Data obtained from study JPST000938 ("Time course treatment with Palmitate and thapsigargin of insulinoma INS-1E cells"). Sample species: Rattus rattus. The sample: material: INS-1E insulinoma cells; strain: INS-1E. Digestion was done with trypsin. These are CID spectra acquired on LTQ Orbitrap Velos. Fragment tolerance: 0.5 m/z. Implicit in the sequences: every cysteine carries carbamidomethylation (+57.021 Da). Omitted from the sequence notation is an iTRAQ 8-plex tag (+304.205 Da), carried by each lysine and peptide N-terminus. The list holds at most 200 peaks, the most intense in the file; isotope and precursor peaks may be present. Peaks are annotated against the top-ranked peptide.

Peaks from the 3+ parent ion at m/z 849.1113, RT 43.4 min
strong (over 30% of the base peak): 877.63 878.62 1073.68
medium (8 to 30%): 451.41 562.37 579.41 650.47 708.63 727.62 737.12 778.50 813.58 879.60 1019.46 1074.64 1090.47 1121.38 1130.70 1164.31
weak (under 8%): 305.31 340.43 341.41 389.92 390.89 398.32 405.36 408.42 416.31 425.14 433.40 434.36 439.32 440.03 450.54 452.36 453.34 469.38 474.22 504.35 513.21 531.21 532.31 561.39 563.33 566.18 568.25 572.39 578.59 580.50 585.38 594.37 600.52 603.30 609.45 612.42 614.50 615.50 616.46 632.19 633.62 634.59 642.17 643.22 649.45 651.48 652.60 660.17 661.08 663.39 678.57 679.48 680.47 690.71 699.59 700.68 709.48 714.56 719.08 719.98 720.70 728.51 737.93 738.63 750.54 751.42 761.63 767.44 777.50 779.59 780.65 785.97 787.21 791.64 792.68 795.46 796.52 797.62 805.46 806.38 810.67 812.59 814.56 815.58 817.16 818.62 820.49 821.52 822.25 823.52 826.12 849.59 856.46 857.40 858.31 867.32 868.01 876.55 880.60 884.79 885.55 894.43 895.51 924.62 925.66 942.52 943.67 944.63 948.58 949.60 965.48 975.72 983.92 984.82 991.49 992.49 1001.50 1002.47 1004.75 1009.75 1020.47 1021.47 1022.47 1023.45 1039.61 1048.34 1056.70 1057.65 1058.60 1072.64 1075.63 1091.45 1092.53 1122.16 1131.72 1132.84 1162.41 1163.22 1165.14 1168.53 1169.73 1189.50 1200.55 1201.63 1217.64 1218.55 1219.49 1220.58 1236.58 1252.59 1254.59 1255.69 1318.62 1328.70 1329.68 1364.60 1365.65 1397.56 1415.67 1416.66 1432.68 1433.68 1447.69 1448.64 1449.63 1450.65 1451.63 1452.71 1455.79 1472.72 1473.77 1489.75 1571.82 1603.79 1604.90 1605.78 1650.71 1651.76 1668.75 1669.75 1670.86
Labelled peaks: 451.41 [y1], 452.36 [y1+i], 532.31 [b2], 561.39 [y2-H2O], 562.37 [y2-NH3], 563.33 [y2-NH3+i], 579.41 [y2], 580.50 [y2+i], 650.47 [y3], 679.48 [b3], 680.47 [b3+i], 708.63 [y9^2], 737.12 [y10^2], 778.50 [b4], 779.59 [b4+i], 813.58 [y4], 814.56 [y4+i], 877.63 [b5], 878.62 [b5+i], 942.52 [y5], 943.67 [y5+i], 1057.65 [y6], 1058.60 [y6+i], 1073.68 [b7], 1074.64 [b7+i], 1130.70 [b8], 1131.72 [b8+i], 1217.64 [y7], 1415.67 [y9], 1416.66 [y9+i], 1472.72 [y10], 1473.77 [y10+i], 1668.75 [y12], 1669.75 [y12+i]
Proposed peptide: QVM[Oxidation]VVPVGPTCDEYAQK [0.99]
Elemental formula: C97[13C]14H181N27[15N]2O34S2
Calculated mass: 2544.3178 Da
Intensity explained: 59%
Bond coverage: 13 of 16
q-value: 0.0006
Measured neutral mass: 2544.312 Da
Stretches of unproven order: Q1-V2, P6-V7, P9-T10